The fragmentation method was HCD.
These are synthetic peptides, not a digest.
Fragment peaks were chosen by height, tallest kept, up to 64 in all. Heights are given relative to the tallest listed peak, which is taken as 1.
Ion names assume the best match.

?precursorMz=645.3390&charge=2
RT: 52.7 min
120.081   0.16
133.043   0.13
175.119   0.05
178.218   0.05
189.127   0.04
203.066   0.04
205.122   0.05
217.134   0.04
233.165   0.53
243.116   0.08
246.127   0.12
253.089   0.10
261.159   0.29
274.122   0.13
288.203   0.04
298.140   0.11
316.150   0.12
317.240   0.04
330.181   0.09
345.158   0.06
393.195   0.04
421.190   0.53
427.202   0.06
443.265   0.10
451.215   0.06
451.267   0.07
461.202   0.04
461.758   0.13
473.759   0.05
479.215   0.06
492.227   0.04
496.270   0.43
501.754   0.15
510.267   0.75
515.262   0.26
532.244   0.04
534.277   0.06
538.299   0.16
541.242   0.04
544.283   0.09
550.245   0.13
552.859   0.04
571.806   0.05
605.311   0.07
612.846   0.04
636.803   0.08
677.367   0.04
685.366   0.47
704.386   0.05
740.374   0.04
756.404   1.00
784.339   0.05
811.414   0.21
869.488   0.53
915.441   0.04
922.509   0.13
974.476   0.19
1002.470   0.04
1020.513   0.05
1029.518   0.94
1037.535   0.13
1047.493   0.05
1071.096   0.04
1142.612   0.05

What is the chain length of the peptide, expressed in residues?
10 residues long.

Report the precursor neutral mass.
Take the m/z, subtract 1.00728, multiply what remains by 2, and you get 1288.663 Da.

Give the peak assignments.
175.119: y1 +R | 288.203: y2 +I | 451.267: y3 +Y | 538.299: y4 +S | 685.366: y5 +F | 756.404: y6 +A | 869.488: y7 +I | 1029.518: y8 +C[Carbamidomethyl] | 515.262: y8^2 | 1142.612: y9 +L | 571.806: y9^2 | 261.159: b2 +FL | 421.190: b3 +C[Carbamidomethyl] | 534.277: b4 +I | 605.311: b5 +A | 1002.470: b8 +FSY | 233.165: a2 | 393.195: a3 | 974.476: a8 | 246.127: LC[Carbamidomethyl]-CO internal | 274.122: LC[Carbamidomethyl] internal | 345.158: C[Carbamidomethyl]IA internal | 492.227: C[Carbamidomethyl]IAF internal | 120.081: imm F | 133.043: imm C(cam)

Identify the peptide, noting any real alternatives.
FLC[Carbamidomethyl]IAFSYIR
Probability: 99%
Runners-up: none close

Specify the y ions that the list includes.
y1, y2, y3, y4, y5, y6, y7, y8 and y9.

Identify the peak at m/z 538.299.
m/z 538.299 is labelled y4, which refers to the last 4 residues (SYIR), charge 1+.

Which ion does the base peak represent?
The annotation at m/z 756.404 is y6, which stands for the last 6 residues (AFSYIR), charge 1+.